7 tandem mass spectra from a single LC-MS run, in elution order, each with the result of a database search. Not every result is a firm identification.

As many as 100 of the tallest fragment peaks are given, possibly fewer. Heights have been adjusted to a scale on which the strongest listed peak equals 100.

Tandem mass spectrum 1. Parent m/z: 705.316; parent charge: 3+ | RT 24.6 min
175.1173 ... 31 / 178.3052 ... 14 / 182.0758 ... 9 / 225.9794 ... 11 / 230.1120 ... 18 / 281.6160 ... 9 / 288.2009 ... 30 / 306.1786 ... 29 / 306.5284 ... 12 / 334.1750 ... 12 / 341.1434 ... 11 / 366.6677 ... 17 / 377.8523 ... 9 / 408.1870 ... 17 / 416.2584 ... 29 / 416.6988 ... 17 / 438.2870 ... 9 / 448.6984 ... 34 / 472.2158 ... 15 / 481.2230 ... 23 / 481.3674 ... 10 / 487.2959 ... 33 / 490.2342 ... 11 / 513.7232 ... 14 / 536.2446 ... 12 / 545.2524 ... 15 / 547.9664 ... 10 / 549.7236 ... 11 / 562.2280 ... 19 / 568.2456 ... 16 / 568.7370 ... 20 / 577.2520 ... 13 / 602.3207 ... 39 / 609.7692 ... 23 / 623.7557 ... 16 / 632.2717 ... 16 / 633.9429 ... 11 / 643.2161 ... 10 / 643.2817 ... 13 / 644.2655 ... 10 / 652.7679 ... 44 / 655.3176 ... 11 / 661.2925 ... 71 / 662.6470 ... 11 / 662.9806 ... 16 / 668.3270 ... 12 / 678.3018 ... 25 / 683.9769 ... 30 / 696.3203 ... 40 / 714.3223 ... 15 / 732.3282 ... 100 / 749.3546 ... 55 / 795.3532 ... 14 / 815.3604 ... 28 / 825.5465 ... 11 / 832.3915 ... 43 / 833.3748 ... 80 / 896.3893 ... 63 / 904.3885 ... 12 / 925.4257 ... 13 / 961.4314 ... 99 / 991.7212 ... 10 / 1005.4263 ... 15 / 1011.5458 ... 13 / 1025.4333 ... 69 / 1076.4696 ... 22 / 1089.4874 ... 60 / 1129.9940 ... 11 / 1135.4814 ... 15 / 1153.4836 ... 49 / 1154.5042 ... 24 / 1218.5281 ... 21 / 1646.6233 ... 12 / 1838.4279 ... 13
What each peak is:
ion	m/z
y1	175.1173
y2	288.2009
y3	416.2584
y4	487.2959
y5	602.3207
y7	896.3893
y7^2	448.6984
y8	1025.4333
y9	1153.4836
y9^2	577.2520
b4	562.2280
b4^2	281.6160
b5	661.2925
b6	732.3282
b6^2	366.6677
b7	833.3748
b8	961.4314
b8^2	481.2230
b9	1089.4874
b9^2	545.2524
b10	1218.5281
b10^2	609.7692
y9-H2O	1135.4814
y9-H2O^2	568.2456
y9-NH3^2	568.7370
y10-H2O^2	632.2717
b5-H2O	643.2817
b5-NH3	644.2655
b6-CH4SO	668.3270
b6-H2O	714.3223
b7-H2O	815.3604
b7-H2O^2	408.1870
b8-H2O^2	472.2158
b9-H2O^2	536.2446
prec-CH4SO^3	683.9769
int(TQ)	230.1120
First choice: EREM[Oxidation]VATQQEMM[Dioxidation]DAQLR
Posterior probability: 70%
Runners-up: EREM[Oxidation]VATQQEM[Dioxidation]MDAQLR (20%)

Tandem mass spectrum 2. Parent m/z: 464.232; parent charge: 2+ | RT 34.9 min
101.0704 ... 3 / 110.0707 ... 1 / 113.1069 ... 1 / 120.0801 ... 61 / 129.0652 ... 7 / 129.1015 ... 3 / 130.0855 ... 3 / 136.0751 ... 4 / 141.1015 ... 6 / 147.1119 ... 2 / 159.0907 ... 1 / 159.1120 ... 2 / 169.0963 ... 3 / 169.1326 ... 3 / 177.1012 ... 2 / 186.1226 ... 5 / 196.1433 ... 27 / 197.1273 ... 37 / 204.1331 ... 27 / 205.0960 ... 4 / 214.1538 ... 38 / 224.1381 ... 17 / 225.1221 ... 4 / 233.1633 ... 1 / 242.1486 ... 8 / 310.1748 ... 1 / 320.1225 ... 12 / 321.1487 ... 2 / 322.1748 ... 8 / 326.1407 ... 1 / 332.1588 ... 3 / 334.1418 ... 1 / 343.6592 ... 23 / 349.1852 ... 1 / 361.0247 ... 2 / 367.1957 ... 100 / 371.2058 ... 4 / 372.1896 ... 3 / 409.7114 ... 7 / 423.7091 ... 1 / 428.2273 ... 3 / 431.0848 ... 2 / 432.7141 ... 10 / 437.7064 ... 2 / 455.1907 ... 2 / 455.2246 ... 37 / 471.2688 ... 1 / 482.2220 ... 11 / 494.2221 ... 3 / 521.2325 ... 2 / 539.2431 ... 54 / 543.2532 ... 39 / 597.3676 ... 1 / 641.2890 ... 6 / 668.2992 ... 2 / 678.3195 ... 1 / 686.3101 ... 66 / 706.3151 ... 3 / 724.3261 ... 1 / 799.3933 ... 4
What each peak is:
ion	m/z
y1	204.1331
y2	367.1957
y3	482.2220
y4	539.2431
y5	686.3101
y5^2	343.6592
y6	799.3933
b2	242.1486
b6	724.3261
y1-H2O	186.1226
y2-H2O	349.1852
y4-H2O	521.2325
y5-H2O	668.2992
b2-H2O	224.1381
b2-NH3	225.1221
b3-H2O	371.2058
b3-NH3	372.1896
b4-H2O	428.2273
b5-H2O	543.2532
b6-H2O	706.3151
a1	101.0704
a2	214.1538
prec-H2O^2	455.2246
int(FG-CO)	177.1012
int(FG)	205.0960
int(FGD)	320.1225
immonium F	120.0801
immonium Y	136.0751
First choice: QIFGDYK[Carbamidomethyl]
Posterior probability: 75%

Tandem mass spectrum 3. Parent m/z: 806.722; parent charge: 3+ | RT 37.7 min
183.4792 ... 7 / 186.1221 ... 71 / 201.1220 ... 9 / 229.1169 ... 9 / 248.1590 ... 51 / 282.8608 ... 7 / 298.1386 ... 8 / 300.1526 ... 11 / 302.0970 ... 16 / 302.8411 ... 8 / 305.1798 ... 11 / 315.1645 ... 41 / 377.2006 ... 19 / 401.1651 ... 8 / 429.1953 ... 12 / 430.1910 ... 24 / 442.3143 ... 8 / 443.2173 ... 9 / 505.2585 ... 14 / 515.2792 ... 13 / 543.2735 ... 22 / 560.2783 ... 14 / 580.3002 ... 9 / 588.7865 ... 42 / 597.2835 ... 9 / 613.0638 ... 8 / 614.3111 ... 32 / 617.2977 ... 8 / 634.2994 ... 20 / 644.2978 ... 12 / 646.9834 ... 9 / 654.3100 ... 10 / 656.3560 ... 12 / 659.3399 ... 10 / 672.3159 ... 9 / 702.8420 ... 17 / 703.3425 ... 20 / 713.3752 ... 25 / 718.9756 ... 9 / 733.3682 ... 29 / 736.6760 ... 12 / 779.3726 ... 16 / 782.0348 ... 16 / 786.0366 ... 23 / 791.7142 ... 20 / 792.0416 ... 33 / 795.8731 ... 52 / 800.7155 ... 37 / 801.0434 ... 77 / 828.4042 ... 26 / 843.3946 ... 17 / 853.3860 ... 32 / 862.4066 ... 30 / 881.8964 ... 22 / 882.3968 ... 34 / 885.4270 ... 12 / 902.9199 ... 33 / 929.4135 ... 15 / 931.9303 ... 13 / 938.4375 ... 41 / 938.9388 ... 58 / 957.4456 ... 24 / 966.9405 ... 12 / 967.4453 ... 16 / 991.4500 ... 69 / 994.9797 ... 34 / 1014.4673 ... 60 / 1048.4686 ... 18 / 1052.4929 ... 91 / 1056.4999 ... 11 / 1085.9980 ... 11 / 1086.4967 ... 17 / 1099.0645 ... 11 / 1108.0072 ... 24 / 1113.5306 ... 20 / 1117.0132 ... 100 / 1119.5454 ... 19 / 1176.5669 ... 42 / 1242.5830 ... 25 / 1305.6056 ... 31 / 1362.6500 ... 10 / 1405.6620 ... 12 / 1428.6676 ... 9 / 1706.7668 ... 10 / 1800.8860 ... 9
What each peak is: -
First choice: no peptide assigned

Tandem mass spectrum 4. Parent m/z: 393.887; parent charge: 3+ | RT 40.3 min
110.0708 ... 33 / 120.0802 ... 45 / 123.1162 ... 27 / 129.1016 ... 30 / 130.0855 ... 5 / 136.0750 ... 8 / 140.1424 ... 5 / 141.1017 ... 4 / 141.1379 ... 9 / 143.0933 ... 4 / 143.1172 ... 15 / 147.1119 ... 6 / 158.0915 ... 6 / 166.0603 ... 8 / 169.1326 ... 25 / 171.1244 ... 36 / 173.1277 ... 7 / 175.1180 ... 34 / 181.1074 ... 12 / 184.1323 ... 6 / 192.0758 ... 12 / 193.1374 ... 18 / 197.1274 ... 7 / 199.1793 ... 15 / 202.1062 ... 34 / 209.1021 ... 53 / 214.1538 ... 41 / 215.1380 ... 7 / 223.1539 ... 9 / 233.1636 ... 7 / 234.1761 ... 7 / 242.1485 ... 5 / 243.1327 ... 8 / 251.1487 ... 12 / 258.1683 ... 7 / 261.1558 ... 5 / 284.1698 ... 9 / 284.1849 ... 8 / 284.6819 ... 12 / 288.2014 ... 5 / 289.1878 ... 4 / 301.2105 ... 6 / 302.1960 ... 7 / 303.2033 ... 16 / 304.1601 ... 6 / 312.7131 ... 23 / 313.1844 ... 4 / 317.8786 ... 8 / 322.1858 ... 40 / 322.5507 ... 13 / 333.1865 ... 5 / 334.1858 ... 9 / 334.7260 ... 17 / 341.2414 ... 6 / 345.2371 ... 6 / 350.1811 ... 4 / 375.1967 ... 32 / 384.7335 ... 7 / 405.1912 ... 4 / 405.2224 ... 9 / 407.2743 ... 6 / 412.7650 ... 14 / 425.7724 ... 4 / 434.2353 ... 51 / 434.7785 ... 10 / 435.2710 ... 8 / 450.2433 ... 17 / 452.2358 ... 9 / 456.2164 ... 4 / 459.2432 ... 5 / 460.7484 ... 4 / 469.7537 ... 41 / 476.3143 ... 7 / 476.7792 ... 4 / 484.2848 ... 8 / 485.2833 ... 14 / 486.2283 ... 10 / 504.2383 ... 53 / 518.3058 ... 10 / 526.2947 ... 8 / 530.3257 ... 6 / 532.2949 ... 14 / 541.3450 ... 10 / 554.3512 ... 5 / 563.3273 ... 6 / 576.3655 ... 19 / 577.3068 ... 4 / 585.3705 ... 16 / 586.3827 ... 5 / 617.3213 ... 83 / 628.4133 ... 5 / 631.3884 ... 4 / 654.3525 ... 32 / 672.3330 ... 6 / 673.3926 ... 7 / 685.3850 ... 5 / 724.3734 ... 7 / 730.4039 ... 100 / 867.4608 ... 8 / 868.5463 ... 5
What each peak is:
ion	m/z
y1	175.1180
y2	304.1601
y3	375.1967
y4	504.2383
y5	617.3213
y6	730.4039
y7	867.4608
y7^2	434.2353
y8^2	469.7537
y9^2	526.2947
b2	242.1485
b3	313.1844
b4	450.2433
b5	563.3273
y1-NH3	158.0915
y4-H2O	486.2283
y8-H2O^2	460.7484
a2	214.1538
int(LAH)	322.1858
int(LAHL)	435.2710
immonium H	110.0708
First choice: [Carbamidomethyl]-ALAHLLEAER
Posterior probability: 85%
Share of listed intensity explained: 40%
Order not shown by the fragments: none

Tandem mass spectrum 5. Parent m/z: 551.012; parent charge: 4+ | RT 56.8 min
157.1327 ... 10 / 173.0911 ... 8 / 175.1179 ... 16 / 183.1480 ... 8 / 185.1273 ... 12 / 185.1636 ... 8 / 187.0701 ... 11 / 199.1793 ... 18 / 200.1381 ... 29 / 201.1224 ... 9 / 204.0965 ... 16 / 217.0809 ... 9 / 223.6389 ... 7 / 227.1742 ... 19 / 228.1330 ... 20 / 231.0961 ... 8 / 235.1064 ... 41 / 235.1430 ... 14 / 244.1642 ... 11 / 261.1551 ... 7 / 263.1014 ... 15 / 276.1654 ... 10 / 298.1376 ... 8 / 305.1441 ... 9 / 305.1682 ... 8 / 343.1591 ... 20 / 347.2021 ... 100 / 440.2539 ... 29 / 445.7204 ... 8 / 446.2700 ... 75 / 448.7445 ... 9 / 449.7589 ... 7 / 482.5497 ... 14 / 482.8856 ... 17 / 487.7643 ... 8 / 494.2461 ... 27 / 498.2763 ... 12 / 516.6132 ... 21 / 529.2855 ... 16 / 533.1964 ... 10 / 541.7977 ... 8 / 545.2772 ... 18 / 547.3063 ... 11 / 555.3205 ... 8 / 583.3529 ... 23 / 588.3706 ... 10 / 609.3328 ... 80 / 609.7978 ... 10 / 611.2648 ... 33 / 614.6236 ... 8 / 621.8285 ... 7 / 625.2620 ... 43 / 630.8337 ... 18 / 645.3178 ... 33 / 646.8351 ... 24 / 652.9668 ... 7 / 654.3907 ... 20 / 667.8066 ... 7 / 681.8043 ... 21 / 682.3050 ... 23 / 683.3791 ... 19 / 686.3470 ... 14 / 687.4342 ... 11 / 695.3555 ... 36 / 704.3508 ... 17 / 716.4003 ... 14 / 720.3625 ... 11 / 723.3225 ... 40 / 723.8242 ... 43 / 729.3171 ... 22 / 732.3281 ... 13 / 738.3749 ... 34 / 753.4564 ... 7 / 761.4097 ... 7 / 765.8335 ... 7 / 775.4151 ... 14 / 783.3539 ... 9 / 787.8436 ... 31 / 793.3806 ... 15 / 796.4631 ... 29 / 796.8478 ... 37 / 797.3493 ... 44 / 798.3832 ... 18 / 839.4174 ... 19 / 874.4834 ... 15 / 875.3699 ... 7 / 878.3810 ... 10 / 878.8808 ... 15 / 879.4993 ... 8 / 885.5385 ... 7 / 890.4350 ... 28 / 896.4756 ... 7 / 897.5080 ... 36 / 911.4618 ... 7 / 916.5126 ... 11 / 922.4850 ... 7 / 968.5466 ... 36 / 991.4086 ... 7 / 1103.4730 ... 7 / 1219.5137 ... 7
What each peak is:
ion	m/z
y1	175.1179
y2	276.1654
y3	347.2021
y4	446.2700
y4^2	223.6389
y5	609.3328
y5^2	305.1682
y6	738.3749
y7	839.4174
b2	228.1330
b3	343.1591
b11^2	625.2620
b12^2	681.8043
b13^2	732.3281
b14^2	796.8478
b15^2	878.3810
y6-H2O	720.3625
b13-H2O^2	723.3225
b14-H2O^2	787.8436
a2	200.1381
b12^2 isotope	682.3050
b13-H2O^2 isotope	723.8242
b14^2 isotope	797.3493
b15^2 isotope	878.8808
First choice: [Carbamidomethyl]-VADPDHDHTGFLTEYVATR
Posterior probability: 65%

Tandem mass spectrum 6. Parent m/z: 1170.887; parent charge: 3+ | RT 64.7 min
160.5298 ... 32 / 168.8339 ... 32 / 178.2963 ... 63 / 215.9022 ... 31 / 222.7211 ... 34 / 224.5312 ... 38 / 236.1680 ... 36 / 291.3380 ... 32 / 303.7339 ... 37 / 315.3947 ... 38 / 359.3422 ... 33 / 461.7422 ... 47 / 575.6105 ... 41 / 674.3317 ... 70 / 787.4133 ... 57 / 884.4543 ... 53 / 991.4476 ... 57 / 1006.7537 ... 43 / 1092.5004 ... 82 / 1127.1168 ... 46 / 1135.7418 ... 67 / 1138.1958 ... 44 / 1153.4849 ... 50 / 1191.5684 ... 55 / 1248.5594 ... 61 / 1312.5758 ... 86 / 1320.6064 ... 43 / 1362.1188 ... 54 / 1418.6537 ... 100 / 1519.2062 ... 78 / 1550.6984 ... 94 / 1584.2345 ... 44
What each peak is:
ion	m/z
y8	991.4476
y9	1092.5004
y10	1191.5684
y11	1320.6064
y13	1550.6984
y22^2	1312.5758
y23^2	1362.1188
y24^2	1418.6537
b6	674.3317
b7	787.4133
First choice: SEKETVIVEEQTEETQVTEEVTEEEEKEAK with an M+1 precursor
Posterior probability: 90%
Share of listed intensity explained: 42%
Order not shown by the fragments: S1-V6, E9-V17, T18-E19, E23-K30

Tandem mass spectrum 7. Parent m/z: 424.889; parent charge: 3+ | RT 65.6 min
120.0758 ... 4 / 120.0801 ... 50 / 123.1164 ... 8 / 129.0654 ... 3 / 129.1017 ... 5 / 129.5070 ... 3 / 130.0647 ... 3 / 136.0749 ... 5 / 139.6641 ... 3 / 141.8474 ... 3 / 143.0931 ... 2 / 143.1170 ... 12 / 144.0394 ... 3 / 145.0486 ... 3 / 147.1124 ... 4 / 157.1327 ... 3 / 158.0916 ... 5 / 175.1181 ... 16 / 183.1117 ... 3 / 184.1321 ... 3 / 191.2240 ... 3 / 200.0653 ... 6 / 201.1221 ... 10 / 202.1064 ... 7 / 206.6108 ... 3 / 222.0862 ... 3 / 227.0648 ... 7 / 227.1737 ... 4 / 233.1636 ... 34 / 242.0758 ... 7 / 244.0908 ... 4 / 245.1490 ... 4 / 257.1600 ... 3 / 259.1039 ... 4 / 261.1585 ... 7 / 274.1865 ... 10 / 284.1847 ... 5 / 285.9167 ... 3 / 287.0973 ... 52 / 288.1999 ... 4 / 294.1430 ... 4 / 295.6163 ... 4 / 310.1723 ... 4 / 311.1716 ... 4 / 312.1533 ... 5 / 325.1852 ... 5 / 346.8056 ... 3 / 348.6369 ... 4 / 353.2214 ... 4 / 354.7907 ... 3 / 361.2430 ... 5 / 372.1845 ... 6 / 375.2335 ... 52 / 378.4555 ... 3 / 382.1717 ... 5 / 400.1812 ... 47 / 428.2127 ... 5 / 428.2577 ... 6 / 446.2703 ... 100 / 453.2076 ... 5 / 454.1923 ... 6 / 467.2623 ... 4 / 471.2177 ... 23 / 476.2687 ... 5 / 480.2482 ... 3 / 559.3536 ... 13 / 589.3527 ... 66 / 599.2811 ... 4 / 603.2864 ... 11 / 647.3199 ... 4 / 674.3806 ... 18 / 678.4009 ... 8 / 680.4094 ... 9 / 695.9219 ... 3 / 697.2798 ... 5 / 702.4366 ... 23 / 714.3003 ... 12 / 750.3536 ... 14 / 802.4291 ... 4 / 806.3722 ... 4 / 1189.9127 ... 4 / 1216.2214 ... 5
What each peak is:
ion	m/z
y1	175.1181
y2	274.1865
y3	375.2335
y4	446.2703
y5	559.3536
y6	674.3806
b2	287.0973
b3	400.1812
b4	471.2177
b5	599.2811
b6	714.3003
y1-NH3	158.0916
y2-NH3	257.1600
y4-H2O	428.2577
b3-H2O	382.1717
b4-H2O	453.2076
b4-NH3	454.1923
b6-NH3	697.2798
a2	259.1039
a3	372.1845
int(TV-H2O)	183.1117
int(TV)	201.1221
int(QD)	244.0908
int(LAQD)	428.2127
First choice: [Carbamidomethyl]-DNLAQDLATVR
Posterior probability: 50%
Runners-up: D[Carbamidomethyl]NLAQDLATVR (15%)

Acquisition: In terms of species, the sample is from Homo sapiens. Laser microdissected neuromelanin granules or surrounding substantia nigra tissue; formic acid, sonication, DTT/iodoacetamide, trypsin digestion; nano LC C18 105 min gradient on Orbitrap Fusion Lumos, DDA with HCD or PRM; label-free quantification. Proteolysis was carried out with trypsin. Instrument: Orbitrap Fusion Lumos (fragmentation by HCD).